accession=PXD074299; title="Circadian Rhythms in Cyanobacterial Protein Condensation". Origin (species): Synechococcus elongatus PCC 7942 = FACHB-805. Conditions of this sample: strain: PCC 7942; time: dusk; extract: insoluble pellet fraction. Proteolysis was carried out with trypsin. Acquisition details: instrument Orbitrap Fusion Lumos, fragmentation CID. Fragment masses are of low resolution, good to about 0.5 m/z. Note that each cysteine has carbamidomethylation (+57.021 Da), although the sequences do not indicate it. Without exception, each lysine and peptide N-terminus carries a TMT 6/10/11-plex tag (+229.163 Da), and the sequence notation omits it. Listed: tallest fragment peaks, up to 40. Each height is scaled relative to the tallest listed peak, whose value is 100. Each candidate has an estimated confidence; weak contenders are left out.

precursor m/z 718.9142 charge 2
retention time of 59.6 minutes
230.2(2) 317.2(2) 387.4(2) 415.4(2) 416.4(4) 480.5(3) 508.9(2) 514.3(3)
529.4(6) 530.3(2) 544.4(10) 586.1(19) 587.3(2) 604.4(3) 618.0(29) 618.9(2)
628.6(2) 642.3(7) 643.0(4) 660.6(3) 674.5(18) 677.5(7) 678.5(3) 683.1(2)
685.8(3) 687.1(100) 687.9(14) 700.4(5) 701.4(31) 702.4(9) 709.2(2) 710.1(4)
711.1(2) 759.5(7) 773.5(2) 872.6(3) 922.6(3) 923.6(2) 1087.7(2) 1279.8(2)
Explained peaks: none
Sequence: no confident match
Measured neutral mass: 1435.814 Da